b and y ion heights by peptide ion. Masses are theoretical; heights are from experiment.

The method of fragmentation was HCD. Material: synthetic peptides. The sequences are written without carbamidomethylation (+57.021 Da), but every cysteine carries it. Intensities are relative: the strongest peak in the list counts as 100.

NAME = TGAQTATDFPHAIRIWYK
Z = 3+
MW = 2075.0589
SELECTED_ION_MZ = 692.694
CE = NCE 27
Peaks
147.1128/3 (y1) | 159.0764/20 (b2) | 230.1135/14 (b3) | 310.1761/4 (y2) | 358.1721/9 (b4) |
459.2198/3 (b5) | 496.2554/1 (y3) | 543.8140/4 (y8^2) | 592.3404/14 (y9^2) | 609.3395/1 (y4) |
665.8746/27 (y10^2) | 723.3881/11 (y11^2) | 765.4406/4 (y5) | 773.9119/37 (y12^2) | 809.4304/56 (y13^2) |
859.9543/100 (y14^2) | 878.5247/4 (y6) | 923.9836/24 (y15^2) | 949.5618/4 (y7) | 959.5021/11 (y16^2) |
965.4839/1 (b17^2) | 988.0129/7 (y17^2) | 1086.6207/3 (y8) | 1183.6735/7 (y9)

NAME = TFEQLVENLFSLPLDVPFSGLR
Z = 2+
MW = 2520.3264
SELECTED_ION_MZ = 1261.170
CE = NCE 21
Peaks
175.1190/3 (y1) | 345.2245/3 (y3) | 432.2565/3 (y4) | 506.2245/2 (b4) | 619.3086/6 (b5) |
676.3777/53 (y6) | 718.3770/8 (b6) | 775.4461/10 (y7) | 847.4196/5 (b7) | 890.4730/5 (y8) |
961.4625/4 (b8) | 1003.5571/1 (y9) | 1074.5466/20 (b9) | 1100.6099/100 (y10) | 1213.6940/14 (y11) |
1221.6150/13 (b10) | 1300.7260/21 (y12) | 1308.6471/6 (b11) | 1421.7311/9 (b12) | 1447.7944/18 (y13) |
1560.8784/4 (y14) | 1674.9214/5 (y15) | 1803.9640/7 (y16) | 1845.9633/4 (b16) | 1903.0323/3 (y17)

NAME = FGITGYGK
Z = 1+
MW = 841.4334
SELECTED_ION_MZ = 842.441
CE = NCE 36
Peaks
147.1128/6 (y1) | 204.1343/33 (y2) | 205.0972/7 (b2) | 318.1812/7 (b3) | 367.1976/40 (y3) |
419.2289/13 (b4) | 424.2191/78 (y4) | 476.2504/14 (b5) | 525.2667/100 (y5) | 638.3508/14 (y6) |
639.3137/19 (b6) | 695.3723/14 (y7) | 696.3351/7 (b7)

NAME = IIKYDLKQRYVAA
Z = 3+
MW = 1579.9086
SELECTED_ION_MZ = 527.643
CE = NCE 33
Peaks
161.0921/15 (y2) | 227.1754/12 (b2) | 355.2704/1 (b3) | 373.7260/2 (b6^2) | 418.2429/7 (y7^2) |
474.7849/28 (y8^2) | 518.3337/2 (b4) | 532.2984/4 (y9^2) | 579.3250/7 (y5) | 579.8533/2 (b9^2) |
613.8300/22 (y10^2) | 633.3607/33 (b5) | 661.3850/3 (b10^2) | 677.8775/100 (y11^2) | 707.3835/27 (y6) |
710.9192/5 (b11^2) | 734.4196/35 (y12^2) | 746.4447/6 (b6) | 835.4785/8 (y7) | 948.5625/8 (y8) |
1063.5895/8 (y9) | 1226.6528/8 (y10)

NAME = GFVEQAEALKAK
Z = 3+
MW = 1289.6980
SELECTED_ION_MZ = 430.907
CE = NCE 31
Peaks
147.1128/100 (y1) | 205.0972/72 (b2) | 218.1499/29 (y2) | 265.6867/5 (y5^2) | 304.1656/15 (b3) |
330.2080/5 (y6^2) | 346.2449/40 (y3) | 365.7265/16 (y7^2) | 429.7558/23 (y8^2) | 459.3289/26 (y4) |
494.2771/32 (y9^2) | 530.3661/58 (y5) | 543.8113/45 (y10^2) | 659.4086/52 (y6) | 730.4457/83 (y7) |
858.5043/37 (y8) | 987.5469/10 (y9)

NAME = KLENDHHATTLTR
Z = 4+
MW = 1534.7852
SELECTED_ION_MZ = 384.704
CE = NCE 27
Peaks
175.1190/16 (y1) | 195.1290/4 (y3^2) | 242.1863/1 (b2) | 245.6528/3 (y4^2) | 276.1666/100 (y2) |
292.1437/3 (b7^3) | 349.5053/4 (b9^3) | 389.2507/66 (y3) | 400.2247/1 (y7^2) | 437.7119/19 (b7^2) |
468.7541/3 (y8^2) | 469.9040/3 (y12^3) | 473.2305/17 (b8^2) | 490.2984/42 (y4) | 523.7543/8 (b9^2) |
574.2782/6 (b10^2) | 591.3461/4 (y5) | 600.2988/5 (b5) | 647.8104/3 (y11^2) | 662.3832/3 (y6) |
737.3577/14 (b6) | 799.4421/2 (y7) | 874.4166/1 (b7)